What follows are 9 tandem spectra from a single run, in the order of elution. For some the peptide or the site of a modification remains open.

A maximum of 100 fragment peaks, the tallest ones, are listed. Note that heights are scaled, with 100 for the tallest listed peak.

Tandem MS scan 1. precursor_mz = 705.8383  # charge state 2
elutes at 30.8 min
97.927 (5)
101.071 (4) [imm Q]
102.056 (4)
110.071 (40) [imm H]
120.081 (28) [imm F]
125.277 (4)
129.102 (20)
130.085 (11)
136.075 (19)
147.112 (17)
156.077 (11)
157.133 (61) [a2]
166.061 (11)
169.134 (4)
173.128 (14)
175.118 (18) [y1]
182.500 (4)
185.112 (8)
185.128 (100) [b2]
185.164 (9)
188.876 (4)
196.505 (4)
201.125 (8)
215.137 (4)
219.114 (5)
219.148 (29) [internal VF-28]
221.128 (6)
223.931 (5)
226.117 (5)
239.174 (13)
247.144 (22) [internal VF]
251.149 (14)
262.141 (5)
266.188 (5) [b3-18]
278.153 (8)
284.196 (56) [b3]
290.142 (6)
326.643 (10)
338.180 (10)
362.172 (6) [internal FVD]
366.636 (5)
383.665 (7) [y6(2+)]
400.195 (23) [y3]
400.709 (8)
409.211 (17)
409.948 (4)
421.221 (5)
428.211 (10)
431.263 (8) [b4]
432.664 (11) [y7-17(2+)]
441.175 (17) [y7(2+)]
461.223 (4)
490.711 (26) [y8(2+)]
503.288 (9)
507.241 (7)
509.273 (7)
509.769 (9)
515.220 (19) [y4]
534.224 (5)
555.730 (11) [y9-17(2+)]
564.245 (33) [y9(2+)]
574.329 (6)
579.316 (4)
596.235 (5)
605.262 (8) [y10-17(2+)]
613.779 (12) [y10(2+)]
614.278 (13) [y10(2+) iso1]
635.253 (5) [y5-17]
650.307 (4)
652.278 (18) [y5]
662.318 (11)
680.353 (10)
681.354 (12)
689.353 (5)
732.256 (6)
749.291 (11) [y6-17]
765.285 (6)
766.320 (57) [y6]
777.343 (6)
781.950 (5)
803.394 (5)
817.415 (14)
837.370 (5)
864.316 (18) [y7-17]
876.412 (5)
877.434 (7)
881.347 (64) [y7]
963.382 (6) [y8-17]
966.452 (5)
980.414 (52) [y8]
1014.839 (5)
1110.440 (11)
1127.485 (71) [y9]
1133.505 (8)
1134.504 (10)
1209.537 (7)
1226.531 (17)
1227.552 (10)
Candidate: ALVFVDNHDN(-nh3)QR
ID confidence: uncertain, 60%
Other possibilities: ALVFVDNHDNQ(-nh3)R [outside chance, 15%]

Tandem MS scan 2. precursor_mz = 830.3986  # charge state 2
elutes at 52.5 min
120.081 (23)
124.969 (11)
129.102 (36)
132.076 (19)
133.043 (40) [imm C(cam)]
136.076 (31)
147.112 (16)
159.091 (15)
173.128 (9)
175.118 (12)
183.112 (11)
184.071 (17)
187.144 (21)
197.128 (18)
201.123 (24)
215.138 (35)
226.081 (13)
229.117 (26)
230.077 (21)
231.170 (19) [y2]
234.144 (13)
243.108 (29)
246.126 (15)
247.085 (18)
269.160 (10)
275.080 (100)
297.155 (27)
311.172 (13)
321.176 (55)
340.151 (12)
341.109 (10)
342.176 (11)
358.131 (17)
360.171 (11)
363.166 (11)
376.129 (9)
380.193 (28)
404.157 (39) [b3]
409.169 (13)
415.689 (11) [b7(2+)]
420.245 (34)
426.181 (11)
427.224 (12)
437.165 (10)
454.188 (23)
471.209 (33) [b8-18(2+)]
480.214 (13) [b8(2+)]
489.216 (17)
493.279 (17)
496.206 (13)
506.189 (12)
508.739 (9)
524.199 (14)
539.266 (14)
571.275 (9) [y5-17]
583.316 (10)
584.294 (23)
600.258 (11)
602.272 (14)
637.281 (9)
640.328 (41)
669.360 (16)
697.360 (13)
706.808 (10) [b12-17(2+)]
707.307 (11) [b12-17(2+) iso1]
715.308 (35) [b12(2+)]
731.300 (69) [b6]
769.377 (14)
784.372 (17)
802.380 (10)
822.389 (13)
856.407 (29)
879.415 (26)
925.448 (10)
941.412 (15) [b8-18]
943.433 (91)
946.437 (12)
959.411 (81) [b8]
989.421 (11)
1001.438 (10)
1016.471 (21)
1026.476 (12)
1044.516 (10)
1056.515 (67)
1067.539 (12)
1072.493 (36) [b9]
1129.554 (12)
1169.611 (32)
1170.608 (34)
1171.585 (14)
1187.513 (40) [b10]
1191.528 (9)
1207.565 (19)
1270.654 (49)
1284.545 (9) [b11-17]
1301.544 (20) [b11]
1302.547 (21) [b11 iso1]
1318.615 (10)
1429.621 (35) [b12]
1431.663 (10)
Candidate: KC(cam)DPTEVELDNQIV
ID confidence: secure, 99%
Molecular formula: C69H114N18O27S; Theoretical neutral mass: 1658.7822 Da; Precursor error: +0.3 ppm; Intensity explained: 25%; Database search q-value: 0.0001; Residues whose order the peaks leave open: K1-D3, P4-E6, I13-V14

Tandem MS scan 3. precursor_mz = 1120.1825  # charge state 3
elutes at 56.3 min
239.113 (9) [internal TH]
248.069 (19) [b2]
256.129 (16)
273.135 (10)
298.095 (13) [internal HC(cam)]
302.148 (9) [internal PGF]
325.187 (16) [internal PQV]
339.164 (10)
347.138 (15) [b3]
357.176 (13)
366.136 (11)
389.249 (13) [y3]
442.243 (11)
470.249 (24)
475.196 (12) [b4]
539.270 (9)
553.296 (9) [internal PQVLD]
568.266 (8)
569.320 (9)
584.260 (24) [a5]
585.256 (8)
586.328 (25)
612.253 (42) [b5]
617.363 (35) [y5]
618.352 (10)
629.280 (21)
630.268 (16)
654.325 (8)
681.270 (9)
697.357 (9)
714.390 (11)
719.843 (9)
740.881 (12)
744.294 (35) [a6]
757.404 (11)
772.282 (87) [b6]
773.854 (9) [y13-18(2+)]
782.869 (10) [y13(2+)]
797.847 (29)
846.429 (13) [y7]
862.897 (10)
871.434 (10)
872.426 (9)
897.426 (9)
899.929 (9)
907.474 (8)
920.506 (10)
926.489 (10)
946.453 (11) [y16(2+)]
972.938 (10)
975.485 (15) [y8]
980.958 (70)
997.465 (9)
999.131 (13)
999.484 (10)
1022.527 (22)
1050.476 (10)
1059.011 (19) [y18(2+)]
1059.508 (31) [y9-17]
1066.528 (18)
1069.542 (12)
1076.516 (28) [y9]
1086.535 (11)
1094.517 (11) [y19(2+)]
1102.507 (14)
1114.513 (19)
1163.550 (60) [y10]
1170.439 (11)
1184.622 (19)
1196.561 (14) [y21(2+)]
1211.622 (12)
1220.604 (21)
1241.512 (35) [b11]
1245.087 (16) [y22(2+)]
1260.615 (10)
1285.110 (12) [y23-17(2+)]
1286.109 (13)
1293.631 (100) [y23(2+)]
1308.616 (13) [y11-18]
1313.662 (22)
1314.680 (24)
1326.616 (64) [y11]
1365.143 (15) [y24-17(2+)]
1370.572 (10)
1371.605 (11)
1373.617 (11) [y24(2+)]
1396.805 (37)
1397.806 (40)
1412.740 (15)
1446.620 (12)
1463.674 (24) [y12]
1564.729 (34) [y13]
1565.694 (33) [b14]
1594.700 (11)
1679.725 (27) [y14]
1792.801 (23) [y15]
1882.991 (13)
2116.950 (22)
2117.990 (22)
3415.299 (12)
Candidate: SC(cam)VQHC(cam)PPGFAPQVLDTHYSTENDVETIR at M+1
ID confidence: secure, 99%
Molecular formula: C143H217N41O49S2; Theoretical neutral mass: 3356.5190 Da; Intensity explained: 51%; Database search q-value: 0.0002; Residues whose order the peaks leave open: S1-C2, G9-F10, P12-Q13, N23-D24, V25-E26, T27-R29

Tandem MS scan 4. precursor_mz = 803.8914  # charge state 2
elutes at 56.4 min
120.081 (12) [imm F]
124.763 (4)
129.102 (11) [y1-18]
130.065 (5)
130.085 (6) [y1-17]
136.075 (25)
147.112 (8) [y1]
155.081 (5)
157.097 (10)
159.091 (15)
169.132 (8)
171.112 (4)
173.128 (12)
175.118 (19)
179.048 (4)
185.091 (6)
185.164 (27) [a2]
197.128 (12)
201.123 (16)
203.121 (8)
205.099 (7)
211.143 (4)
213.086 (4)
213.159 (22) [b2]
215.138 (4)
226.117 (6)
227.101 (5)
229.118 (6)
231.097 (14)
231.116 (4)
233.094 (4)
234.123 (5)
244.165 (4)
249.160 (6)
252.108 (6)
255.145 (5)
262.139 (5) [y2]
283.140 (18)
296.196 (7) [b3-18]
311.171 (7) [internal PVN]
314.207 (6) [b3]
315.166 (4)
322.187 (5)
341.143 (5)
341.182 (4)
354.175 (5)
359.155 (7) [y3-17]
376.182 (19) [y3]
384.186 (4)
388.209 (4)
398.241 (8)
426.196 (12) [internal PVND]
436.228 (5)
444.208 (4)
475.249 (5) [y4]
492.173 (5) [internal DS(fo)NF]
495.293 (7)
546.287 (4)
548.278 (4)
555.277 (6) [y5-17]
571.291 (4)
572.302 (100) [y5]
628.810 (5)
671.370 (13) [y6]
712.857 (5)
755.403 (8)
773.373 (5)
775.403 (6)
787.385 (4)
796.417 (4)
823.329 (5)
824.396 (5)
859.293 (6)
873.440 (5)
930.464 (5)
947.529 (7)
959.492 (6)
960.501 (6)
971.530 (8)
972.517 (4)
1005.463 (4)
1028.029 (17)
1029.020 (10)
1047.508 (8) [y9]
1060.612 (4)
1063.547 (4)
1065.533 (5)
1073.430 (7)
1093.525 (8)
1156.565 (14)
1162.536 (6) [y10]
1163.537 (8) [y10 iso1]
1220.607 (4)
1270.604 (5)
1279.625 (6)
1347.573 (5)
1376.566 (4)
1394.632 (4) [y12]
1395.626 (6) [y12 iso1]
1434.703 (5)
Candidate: IVTMDS(fo)NFVPVNDK
ID confidence: probable, 85%
Molecular formula: C70H111N17O24S; Theoretical neutral mass: 1605.7709 Da; Precursor error: -1.6 ppm; Intensity explained: 38%; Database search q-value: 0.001; Residues whose order the peaks leave open: I1-V2, S6-F8

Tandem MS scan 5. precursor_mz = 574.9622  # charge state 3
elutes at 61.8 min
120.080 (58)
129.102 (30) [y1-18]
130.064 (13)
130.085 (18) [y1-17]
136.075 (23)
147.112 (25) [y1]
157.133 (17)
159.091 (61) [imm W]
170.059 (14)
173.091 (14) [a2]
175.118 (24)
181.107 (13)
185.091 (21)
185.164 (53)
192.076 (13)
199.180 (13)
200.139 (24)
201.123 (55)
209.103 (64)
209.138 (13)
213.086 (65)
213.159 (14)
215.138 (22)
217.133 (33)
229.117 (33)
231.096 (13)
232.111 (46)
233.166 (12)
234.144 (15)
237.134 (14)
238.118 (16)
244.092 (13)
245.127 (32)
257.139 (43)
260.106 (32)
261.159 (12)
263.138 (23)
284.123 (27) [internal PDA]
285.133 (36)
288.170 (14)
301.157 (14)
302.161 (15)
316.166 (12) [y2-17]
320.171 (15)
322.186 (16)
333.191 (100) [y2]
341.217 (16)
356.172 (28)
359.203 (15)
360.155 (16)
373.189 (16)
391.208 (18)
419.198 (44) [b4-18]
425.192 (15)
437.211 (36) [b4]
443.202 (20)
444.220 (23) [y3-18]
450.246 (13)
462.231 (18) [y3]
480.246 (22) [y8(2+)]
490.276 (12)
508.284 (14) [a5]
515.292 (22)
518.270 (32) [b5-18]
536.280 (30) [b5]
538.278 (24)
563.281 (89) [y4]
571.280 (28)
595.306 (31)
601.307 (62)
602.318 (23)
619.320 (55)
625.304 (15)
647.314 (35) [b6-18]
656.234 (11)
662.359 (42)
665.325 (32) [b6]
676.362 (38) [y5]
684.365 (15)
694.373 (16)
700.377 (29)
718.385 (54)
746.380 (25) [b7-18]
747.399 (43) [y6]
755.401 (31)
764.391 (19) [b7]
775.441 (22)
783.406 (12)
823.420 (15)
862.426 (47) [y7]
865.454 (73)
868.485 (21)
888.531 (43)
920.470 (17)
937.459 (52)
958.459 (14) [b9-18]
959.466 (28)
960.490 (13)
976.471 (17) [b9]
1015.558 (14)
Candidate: EAVHVT(fo)VPDAITEWK
ID confidence: probable, 90%
Molecular formula: C78H119N19O25; Theoretical neutral mass: 1721.8625 Da; Precursor error: +1.3 ppm; Intensity explained: 31%; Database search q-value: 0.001; Residues whose order the peaks leave open: E1-H4

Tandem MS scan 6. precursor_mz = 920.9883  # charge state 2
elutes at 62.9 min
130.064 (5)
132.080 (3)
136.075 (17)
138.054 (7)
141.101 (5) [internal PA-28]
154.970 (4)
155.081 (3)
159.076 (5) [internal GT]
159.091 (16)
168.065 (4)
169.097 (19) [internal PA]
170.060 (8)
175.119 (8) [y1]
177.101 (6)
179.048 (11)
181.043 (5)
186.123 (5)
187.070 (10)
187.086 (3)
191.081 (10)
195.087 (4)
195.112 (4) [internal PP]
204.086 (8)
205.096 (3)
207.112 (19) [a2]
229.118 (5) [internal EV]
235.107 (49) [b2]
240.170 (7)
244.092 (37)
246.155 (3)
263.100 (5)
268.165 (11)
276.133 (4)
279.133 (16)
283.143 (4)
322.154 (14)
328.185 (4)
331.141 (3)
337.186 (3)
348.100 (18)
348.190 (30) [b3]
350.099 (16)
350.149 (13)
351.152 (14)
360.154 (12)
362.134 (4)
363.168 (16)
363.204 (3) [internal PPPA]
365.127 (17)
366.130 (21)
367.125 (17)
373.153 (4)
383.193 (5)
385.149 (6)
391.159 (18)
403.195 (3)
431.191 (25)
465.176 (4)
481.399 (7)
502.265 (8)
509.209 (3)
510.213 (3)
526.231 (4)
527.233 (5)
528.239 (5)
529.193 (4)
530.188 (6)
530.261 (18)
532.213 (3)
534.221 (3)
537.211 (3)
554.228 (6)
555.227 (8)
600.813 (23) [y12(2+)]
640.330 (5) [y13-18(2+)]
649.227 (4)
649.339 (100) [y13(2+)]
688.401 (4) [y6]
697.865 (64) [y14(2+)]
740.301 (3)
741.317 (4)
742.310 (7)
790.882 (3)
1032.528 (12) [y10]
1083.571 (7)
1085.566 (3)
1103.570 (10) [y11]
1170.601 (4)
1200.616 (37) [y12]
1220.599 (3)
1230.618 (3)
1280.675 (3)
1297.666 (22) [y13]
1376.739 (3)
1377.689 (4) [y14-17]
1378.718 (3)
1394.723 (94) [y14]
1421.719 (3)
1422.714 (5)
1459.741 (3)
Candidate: SFLVPPPAGGTEEVATIR
ID confidence: secure, 99%
Molecular formula: C83H133N21O26; Theoretical neutral mass: 1839.9731 Da; Precursor error: -6.0 ppm; Intensity explained: 47%; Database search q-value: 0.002; Residues whose order the peaks leave open: S1-F2, G9-E12, E13-I17

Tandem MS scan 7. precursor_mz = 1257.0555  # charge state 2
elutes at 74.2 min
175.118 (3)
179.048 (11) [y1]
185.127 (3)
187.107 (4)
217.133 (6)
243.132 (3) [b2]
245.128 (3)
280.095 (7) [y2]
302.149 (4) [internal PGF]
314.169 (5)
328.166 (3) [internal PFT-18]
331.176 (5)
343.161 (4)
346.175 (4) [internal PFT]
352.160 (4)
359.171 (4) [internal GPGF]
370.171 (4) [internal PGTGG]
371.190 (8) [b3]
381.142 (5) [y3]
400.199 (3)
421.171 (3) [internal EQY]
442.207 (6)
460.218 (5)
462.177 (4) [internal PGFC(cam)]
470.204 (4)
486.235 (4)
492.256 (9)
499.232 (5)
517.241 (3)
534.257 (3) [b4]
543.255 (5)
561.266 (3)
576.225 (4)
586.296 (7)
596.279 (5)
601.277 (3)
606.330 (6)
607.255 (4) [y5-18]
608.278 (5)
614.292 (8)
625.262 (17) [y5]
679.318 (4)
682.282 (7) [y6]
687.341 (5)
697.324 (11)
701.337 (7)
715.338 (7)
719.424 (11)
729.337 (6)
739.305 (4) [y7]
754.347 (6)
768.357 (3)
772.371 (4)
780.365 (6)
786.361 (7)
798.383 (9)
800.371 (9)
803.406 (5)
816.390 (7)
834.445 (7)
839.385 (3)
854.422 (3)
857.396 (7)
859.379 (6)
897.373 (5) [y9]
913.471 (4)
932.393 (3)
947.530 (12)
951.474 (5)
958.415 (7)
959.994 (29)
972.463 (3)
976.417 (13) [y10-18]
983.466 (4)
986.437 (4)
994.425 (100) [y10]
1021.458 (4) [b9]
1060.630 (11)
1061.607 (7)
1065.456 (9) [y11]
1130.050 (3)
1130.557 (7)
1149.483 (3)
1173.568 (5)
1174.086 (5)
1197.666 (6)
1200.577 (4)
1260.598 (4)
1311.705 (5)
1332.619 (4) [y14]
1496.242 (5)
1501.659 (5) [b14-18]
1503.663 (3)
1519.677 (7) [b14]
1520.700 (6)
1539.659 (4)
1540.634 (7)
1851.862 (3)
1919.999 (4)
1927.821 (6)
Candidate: LEQYEGPGFC(cam)GPLAPGTGGPFTTC(cam)
ID confidence: secure, 99%
Molecular formula: C111H161N27O36S2; Theoretical neutral mass: 2512.1039 Da; Precursor error: -3.0 ppm; Intensity explained: 36%; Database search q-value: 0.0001; Residues whose order the peaks leave open: L1-E2, E5-F9, G11-L13, G16-T17, P20-F21

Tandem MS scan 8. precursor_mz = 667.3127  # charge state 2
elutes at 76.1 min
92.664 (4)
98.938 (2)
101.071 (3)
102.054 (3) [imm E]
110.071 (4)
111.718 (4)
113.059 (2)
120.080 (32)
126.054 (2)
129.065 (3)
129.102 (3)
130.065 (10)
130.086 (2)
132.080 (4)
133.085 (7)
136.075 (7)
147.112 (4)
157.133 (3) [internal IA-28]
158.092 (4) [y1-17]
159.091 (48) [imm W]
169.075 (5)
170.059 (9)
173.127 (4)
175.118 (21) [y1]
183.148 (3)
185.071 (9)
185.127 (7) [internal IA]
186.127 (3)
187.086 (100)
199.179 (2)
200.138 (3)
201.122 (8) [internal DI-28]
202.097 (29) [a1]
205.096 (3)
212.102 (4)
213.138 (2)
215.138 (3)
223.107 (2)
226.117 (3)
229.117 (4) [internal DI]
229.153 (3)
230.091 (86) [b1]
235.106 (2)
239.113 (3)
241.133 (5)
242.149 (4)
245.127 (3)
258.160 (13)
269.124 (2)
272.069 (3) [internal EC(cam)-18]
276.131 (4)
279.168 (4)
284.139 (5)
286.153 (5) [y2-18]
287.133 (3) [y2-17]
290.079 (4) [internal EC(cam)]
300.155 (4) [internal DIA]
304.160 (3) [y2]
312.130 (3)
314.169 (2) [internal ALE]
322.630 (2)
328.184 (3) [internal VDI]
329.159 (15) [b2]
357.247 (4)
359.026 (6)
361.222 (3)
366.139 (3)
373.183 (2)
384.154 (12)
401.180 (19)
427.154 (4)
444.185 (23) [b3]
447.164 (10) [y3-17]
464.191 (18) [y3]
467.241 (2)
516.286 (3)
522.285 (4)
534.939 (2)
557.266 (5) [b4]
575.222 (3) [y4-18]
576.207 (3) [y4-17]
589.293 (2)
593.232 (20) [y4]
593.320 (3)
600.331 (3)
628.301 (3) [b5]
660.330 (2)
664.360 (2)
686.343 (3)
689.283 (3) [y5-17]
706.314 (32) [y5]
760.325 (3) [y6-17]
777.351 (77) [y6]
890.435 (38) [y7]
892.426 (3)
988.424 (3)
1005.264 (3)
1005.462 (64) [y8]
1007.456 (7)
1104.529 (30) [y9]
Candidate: (carb)-WVDIALEC(cam)ER
ID confidence: probable, 90%
Molecular formula: C57H88N16O19S; Theoretical neutral mass: 1332.6132 Da; Precursor error: -1.8 ppm; Intensity explained: 60%; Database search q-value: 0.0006; Residues whose order the peaks leave open: none

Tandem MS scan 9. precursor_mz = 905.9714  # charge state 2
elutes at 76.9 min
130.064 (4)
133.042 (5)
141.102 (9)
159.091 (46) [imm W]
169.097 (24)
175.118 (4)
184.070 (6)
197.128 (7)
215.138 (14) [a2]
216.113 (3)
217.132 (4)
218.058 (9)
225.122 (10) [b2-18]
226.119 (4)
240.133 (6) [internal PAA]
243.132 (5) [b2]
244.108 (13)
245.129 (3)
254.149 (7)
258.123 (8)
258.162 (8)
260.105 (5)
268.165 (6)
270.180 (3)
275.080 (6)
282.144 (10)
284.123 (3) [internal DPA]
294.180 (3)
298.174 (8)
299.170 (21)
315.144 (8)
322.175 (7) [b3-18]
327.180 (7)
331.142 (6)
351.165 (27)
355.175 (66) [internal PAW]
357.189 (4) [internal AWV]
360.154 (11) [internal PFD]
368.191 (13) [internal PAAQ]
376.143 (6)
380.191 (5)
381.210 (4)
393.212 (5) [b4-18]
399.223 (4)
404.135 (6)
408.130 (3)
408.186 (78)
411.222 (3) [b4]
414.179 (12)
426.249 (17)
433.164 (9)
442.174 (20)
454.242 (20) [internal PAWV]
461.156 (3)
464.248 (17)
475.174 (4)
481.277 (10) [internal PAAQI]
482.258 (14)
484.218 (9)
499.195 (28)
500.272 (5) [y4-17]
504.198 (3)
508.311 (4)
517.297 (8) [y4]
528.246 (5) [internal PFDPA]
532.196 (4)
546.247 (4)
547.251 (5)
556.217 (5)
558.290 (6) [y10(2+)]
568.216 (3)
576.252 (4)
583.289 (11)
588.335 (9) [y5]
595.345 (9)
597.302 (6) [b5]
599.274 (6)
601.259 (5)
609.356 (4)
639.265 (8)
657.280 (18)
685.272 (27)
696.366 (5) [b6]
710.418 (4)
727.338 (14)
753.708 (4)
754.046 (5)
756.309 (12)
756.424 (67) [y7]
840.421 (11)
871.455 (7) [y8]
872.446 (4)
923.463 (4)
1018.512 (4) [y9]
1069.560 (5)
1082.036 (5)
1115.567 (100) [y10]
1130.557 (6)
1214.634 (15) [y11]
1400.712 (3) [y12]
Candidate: EIPAWVPFDPAAQIT(fo)K
ID confidence: probable, 85%
Molecular formula: C86H127N19O24; Theoretical neutral mass: 1809.9301 Da; Precursor error: -1.0 ppm; Intensity explained: 41%; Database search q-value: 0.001; Residues whose order the peaks leave open: E1-I2, P3-A4, P10-A11, Q13-K16

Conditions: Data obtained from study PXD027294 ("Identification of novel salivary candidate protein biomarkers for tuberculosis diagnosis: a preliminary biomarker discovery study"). Sample: Homo sapiens. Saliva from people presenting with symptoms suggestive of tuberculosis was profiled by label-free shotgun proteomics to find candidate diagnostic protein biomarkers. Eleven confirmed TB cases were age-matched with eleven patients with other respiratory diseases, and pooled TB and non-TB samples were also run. Salivary proteins methanol/chloroform precipitated, FASP trypsin digestion, C18 desalting; nanoLC C18 (60 min 6-40% acetonitrile gradient) on Q Exactive Orbitrap, top-10 data-dependent acquisition, positive mode. Sample details: material: saliva. Proteins were digested with trypsin. Fragmentation by HCD; spectra measured on Q Exactive.